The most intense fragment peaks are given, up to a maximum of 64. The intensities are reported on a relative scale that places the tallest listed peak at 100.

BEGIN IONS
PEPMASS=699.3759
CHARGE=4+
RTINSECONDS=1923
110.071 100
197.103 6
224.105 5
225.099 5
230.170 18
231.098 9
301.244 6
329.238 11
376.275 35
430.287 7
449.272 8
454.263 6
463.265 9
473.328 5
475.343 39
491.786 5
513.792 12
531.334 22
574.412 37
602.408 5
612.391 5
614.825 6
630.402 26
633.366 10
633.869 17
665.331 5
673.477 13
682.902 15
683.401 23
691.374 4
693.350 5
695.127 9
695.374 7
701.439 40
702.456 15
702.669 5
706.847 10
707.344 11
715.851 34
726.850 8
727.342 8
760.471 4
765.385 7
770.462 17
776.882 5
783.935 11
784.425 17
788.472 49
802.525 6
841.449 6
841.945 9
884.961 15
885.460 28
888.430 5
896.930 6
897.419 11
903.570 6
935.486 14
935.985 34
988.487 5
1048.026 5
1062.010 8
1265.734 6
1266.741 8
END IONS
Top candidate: no peptide assigned

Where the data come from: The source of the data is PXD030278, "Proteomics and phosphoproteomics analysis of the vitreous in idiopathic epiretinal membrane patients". Taxonomy: Homo sapiens. The sample: material: vitreous humor. Proteins were cut into peptides with trypsin. The fragmentation method was HCD, and the measurements were made on Orbitrap Exploris 480.